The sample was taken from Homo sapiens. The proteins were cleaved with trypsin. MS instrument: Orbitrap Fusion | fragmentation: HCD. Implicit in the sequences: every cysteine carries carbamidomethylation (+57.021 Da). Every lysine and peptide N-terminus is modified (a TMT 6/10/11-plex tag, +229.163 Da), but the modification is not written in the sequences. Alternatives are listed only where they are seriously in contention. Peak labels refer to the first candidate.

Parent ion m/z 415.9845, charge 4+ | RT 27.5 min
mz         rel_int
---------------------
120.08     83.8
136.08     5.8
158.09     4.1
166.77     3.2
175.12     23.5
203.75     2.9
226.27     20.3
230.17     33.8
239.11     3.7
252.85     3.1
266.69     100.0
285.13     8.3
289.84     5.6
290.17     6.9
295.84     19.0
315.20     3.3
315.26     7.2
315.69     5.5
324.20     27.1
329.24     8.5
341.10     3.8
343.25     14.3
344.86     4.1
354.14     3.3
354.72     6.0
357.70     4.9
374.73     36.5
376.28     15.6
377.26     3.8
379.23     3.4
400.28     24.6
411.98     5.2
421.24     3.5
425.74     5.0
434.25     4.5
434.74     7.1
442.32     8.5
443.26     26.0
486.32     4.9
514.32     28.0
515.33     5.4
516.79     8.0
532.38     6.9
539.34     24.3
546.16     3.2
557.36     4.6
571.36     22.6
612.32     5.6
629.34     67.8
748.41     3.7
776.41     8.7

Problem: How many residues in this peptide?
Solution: Residues: 10.

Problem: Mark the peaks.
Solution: 120.08 immonium F; 158.09 y1-NH3+; 175.12 y1+; 230.17 whole tag; 239.11 int. HT; 266.69 y2++; 285.13 int. FH; 295.84 y5+++; 315.26 a1+; 315.69 y3-NH3++; 324.20 y3++; 343.25 b1+; 344.86 y6+++; 354.14 int. HTN[+0.9840]; 374.73 y4++; 400.28 b2+; 434.25 y5-H2O++; 434.74 y5-NH3++; 443.26 y5++; 486.32 a3+; 514.32 b3+; 516.79 y6++; 532.38 y2+; 612.32 b4-NH3+; 629.34 b4+; 776.41 b5+

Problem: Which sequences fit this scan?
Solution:
1. LGNDFHTN[+0.9840]KR (confidence 99%)

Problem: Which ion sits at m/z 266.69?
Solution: m/z 266.69: y2++, the last 2 residues (KR), charge 2+.

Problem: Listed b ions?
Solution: b1, b2, b3, b4 and b5.